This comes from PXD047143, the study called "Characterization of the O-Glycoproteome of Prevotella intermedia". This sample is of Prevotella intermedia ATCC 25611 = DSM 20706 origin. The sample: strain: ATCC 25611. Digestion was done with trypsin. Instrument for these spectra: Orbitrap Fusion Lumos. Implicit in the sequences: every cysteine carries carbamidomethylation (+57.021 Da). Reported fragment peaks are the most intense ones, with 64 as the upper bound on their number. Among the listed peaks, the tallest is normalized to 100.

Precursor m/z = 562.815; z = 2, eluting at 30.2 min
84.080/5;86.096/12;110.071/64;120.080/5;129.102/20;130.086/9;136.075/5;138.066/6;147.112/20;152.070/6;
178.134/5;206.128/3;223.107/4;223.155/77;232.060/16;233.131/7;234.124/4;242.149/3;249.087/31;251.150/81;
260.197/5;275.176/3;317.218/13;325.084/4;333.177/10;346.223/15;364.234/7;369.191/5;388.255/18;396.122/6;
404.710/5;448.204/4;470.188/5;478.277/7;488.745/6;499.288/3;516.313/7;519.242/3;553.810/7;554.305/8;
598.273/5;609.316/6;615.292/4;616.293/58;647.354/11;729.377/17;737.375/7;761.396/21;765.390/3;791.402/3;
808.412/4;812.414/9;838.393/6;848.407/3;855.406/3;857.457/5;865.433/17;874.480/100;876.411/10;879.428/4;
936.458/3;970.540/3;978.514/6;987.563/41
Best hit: HLLNMQAGLK - secure
Modifications: none
Calculated monoisotopic mass: 1123.6172 Da
Cleavages seen: 9 of 9
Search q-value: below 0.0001
Precursor neutral mass: 1123.615 Da
Peaks accounted for:
84.080/5 (imm(K-NH3));86.096/12 (imm(L/I));110.071/64 (imm(H));120.080/5 (?);129.102/20 (y1-H2O);130.086/9 (y1-NH3);136.075/5 (?);138.066/6 (?);147.112/20 (y1);152.070/6 (?);
178.134/5 (?);206.128/3 (?);223.107/4 (?);223.155/77 (a2);232.060/16 (?);233.131/7 (?);234.124/4 (?);242.149/3 (int(AGL));249.087/31 (?);251.150/81 (b2);
260.197/5 (y2);275.176/3 (?);317.218/13 (y3);325.084/4 (?);333.177/10 (?);346.223/15 (b3-H2O);364.234/7 (b3);369.191/5 (b6²⁺);388.255/18 (y4);396.122/6 (?);
404.710/5 (b7²⁺);448.204/4 (?);470.188/5 (?);478.277/7 (b4);488.745/6 (?);499.288/3 (y5-NH3);516.313/7 (y5);519.242/3 (?);553.810/7 (precursor-H2O²⁺);554.305/8 (precursor-NH3²⁺);
598.273/5 (?);609.316/6 (b5);615.292/4 (?);616.293/58 (?);647.354/11 (y6);729.377/17 (?);737.375/7 (b6);761.396/21 (y7);765.390/3 (?);791.402/3 (?);
808.412/4 (b7);812.414/9 (?);838.393/6 (?);848.407/3 (b8-NH3);855.406/3 (?);857.457/5 (y8-NH3);865.433/17 (b8);874.480/100 (y8);876.411/10 (?);879.428/4 (?);
936.458/3 (?);970.540/3 (y9-NH3);978.514/6 (b9);987.563/41 (y9)